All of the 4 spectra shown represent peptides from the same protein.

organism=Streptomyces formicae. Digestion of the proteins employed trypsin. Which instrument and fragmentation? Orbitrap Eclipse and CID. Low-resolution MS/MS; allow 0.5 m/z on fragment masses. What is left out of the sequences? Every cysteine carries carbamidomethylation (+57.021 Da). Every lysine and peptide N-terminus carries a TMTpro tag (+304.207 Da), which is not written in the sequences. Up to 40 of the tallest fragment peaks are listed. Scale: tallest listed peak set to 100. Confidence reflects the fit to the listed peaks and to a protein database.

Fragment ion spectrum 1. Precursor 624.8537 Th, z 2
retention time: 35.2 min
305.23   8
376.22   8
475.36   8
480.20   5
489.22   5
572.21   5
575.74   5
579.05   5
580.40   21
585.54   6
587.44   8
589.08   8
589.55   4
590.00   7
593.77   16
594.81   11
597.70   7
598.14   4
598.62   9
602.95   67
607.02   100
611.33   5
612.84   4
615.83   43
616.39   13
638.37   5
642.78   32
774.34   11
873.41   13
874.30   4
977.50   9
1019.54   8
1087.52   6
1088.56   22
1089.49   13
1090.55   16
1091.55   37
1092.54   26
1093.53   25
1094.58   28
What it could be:
* AVYHTTPR: firm
Fragment matches:
615.83,p-18^2+
873.41,y7
774.34,y6
977.50,b6
376.22,b1
475.36,b2
489.22,b6^2+
638.37,b3
611.33,y5
874.30,y7 isotope

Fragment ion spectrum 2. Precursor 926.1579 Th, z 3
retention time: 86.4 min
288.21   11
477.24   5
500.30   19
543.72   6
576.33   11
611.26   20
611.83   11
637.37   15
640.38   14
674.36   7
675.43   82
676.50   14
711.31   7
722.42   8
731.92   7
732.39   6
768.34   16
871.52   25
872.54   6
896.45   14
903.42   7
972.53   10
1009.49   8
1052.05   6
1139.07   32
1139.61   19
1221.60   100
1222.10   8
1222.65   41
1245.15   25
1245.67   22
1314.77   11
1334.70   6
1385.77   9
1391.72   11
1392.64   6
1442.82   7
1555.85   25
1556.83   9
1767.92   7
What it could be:
* GDVVPVTGGLDAGLPDICVHPDLR: firm
Fragment matches:
1221.60,y10
675.43,b4
1139.07,b20^2+
1555.85,b14
1245.15,b22^2+
871.52,b6
611.26,y10^2+
500.30,y4
637.37,y5
896.45,y7
676.50,b4 isotope
288.21,y2
1314.77,b11
576.33,b3
1391.72,y12
972.53,b7
1556.83,b14 isotope
1385.77,b12
1009.49,y8
731.92,y13^2+
1767.92,b16
903.42,y17^2+
1442.82,b13
543.72,b9^2+
1392.64,y12 isotope
872.54,b6 isotope
1334.70,y11
477.24,b2

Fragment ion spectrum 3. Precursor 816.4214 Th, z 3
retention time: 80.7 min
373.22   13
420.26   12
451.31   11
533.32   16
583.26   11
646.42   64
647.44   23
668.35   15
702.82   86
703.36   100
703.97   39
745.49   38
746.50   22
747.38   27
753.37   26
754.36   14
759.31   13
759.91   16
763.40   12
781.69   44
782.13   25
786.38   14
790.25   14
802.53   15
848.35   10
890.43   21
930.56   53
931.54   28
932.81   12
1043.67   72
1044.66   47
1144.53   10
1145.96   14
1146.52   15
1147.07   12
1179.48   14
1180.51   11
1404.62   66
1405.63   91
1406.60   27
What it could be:
* DILVGQLPGACEHGLTFCR: firm
Fragment matches:
702.82,y12^2+
1043.67,b7
1404.62,y12
646.42,b3
930.56,b6
1044.66,b7 isotope
745.49,b4
931.54,b6 isotope
753.37,y6
647.44,b3 isotope
746.50,b4 isotope
890.43,y7
533.32,b2
802.53,b5
754.36,y6 isotope
1179.48,y9
373.22,b4^2+
759.31,y13^2+
420.26,b1
932.81,b15^2+
583.26,y4
1180.51,y9 isotope
848.35,b13^2+

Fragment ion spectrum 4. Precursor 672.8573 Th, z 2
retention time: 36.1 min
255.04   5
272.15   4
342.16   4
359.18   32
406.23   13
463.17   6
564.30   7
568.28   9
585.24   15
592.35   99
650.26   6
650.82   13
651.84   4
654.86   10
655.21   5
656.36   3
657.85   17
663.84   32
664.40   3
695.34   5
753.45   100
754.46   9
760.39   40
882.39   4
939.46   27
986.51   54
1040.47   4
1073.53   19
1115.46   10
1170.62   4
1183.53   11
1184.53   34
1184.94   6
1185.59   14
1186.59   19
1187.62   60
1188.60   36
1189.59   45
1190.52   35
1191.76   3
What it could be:
* TGEPAPESPR: firm
Fragment matches:
753.45,y7
592.35,b3
986.51,b7
760.39,b5
359.18,y3
663.84,p-18^2+
939.46,y9
1073.53,b8
585.24,y5
406.23,b1
754.46,y7 isotope
568.28,y5-17
564.30,a3
463.17,b2
255.04,y2-17
272.15,y2
882.39,y8
1170.62,b9
342.16,y3-17

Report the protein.
Glutamine synthetase family protein (KY5_2596, A0A291Q867).

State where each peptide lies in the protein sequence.
DILVGQLPGACEHGLTFCR (46-64), AVYHTTPR (65-72), GDVVPVTGGLDAGLPDICVHPDLR (73-96), TGEPAPESPR (119-128).

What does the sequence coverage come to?
covered=61; length=462 residues; coverage=13%